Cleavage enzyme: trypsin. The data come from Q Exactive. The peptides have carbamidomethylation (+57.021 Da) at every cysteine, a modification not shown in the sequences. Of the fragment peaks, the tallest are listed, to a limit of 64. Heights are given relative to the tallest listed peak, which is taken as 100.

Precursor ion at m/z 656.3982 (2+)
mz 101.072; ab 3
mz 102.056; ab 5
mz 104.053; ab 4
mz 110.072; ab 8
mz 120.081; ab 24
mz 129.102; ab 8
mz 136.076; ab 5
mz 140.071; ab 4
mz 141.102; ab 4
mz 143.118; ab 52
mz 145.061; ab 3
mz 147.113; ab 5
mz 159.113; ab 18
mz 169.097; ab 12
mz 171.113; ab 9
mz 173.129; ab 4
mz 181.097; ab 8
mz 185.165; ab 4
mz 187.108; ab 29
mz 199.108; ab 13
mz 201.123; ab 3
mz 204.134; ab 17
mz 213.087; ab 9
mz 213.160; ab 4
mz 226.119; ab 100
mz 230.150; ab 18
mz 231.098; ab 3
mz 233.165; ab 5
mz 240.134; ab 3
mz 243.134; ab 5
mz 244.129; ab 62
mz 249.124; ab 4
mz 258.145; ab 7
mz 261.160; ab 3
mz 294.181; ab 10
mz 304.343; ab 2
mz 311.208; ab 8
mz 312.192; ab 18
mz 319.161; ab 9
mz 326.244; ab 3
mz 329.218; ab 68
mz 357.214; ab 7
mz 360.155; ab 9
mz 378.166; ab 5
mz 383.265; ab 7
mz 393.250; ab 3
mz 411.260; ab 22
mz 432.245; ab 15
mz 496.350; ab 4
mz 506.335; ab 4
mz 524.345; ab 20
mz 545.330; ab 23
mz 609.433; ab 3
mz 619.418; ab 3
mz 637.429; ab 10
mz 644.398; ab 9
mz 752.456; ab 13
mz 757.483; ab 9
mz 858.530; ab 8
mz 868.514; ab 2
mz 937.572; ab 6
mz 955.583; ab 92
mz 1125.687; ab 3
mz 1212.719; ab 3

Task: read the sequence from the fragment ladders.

The neutral mass calculated from the precursor m/z 656.3982 and charge 2+ is 1310.782 Da.

From the C-terminus, the y series, with water plus one proton (19.018) as its origin:
y1 147.113: +128.095 = K
y2 204.134: +57.021 = G
y3 319.161: +115.027 = D
y4 432.245: +113.084 = L/I
y5 545.330: +113.085 = L/I
y6 644.398: +99.068 = V
y7 757.483: +113.085 = L/I
y8 858.530: +101.047 = T
y9 955.583: +97.053 = P
y11 1125.687: +170.104 = a gap (could be A + V, or G + L/I, in either order)
y12 1212.719: +87.032 = S
Going from the last y ion to the whole peptide (MH+): 99.07 = V

Reading the b ions from the N-terminus, with a proton (1.007) as the start:
b2 187.108: +186.101 = a gap (could be S + V, in either order)
b3 244.129: +57.021 = G
b4 357.214: +113.085 = L/I

VSGIPTLVLLDGK matches; calculated mass 1310.781 Da. Telling L from I takes more than these masses.

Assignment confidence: high
Fragment assignments:
129.102 → y1-H2O
143.118 → GI-CO internal
145.061 → SG internal
147.113 → y1
159.113 → a2
169.097 → b2-H2O
171.113 → GI internal
181.097 → PT-H2O internal
185.165 → LV-CO internal
187.108 → b2
199.108 → PT internal
204.134 → y2
213.160 → LV internal
226.119 → b3-H2O
240.134 → SGI-H2O internal
244.129 → b3
258.145 → SGI internal
294.181 → IPT-H2O internal
312.192 → IPT internal
319.161 → y3
326.244 → LVL internal
329.218 → a4
357.214 → b4
411.260 → PTLV internal
432.245 → y4
524.345 → PTLVL internal
545.330 → y5
637.429 → PTLVLL internal
644.398 → y6
757.483 → y7
858.530 → y8
937.572 → y9-H2O
955.583 → y9
1125.687 → y11
1212.719 → y12